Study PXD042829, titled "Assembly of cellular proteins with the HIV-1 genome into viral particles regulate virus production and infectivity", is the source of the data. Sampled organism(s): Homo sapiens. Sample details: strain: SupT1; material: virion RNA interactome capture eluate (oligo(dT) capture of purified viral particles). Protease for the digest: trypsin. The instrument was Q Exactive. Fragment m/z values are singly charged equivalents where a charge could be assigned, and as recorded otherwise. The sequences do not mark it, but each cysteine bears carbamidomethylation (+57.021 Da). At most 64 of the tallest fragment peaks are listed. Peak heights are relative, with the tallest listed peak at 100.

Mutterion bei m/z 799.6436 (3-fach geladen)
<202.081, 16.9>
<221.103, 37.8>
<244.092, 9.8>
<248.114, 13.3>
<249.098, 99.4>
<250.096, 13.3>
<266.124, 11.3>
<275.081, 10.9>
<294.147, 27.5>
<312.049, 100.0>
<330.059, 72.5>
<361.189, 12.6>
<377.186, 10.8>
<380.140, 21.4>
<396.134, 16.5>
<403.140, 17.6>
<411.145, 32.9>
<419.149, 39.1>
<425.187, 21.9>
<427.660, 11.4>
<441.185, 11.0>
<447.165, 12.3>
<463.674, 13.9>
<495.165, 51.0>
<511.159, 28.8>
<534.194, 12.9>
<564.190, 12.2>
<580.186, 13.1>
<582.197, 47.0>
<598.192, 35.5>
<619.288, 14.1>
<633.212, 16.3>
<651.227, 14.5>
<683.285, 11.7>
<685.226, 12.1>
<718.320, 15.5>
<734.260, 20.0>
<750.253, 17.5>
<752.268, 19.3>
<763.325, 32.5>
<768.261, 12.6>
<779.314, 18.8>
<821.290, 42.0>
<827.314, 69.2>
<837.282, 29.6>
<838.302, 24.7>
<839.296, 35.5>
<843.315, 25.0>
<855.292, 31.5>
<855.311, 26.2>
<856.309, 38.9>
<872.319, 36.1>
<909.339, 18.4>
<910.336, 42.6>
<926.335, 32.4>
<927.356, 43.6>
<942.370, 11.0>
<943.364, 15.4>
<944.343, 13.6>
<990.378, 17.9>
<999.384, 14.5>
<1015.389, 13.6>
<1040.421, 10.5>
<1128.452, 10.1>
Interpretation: QHM[Oxidation]DSSTSAASSSNYCNQMM[Oxidation]K (80%); else QHM[Oxidation]DSSTSAASSSNYCNQM[Oxidation]MK (5%)
These differ only in where the modification sits.
Protein's organism: Bos taurus | Measured neutral mass: 2395.909 Da
Annotation, assuming the first:
<202.081, 16.9> (?)
<221.103, 37.8> (?)
<244.092, 9.8> (?)
<248.114, 13.3> (b2-H2O)
<249.098, 99.4> (b2-NH3)
<250.096, 13.3> (?)
<266.124, 11.3> (b2)
<275.081, 10.9> (?)
<294.147, 27.5> (y2)
<312.049, 100.0> (?)
<330.059, 72.5> (?)
<361.189, 12.6> (y3-CH4SO)
<377.186, 10.8> (?)
<380.140, 21.4> (?)
<396.134, 16.5> (b3-NH3)
<403.140, 17.6> (internal CNQ)
<411.145, 32.9> (?)
<419.149, 39.1> (?)
<425.187, 21.9> (y3)
<427.660, 11.4> (?)
<441.185, 11.0> (?)
<447.165, 12.3> (?)
<463.674, 13.9> (?)
<495.165, 51.0> (?)
<511.159, 28.8> (b4-NH3)
<534.194, 12.9> (?)
<564.190, 12.2> (?)
<580.186, 13.1> (?)
<582.197, 47.0> (?)
<598.192, 35.5> (b5-NH3)
<619.288, 14.1> (?)
<633.212, 16.3> (?)
<651.227, 14.5> (?)
<683.285, 11.7> (?)
<685.226, 12.1> (b6-NH3)
<718.320, 15.5> (?)
<734.260, 20.0> (?)
<750.253, 17.5> (?)
<752.268, 19.3> (?)
<763.325, 32.5> (y6-CH4SO)
<768.261, 12.6> (?)
<779.314, 18.8> (?)
<821.290, 42.0> (?)
<827.314, 69.2> (y6)
<837.282, 29.6> (?)
<838.302, 24.7> (?)
<839.296, 35.5> (?)
<843.315, 25.0> (?)
<855.292, 31.5> (?)
<855.311, 26.2> (?)
<856.309, 38.9> (?)
<872.319, 36.1> (b8-H2O)
<909.339, 18.4> (?)
<910.336, 42.6> (?)
<926.335, 32.4> (?)
<927.356, 43.6> (?)
<942.370, 11.0> (?)
<943.364, 15.4> (?)
<944.343, 13.6> (b9-NH3)
<990.378, 17.9> (y7)
<999.384, 14.5> (?)
<1015.389, 13.6> (?)
<1040.421, 10.5> (y8-CH4SO)
<1128.452, 10.1> (?)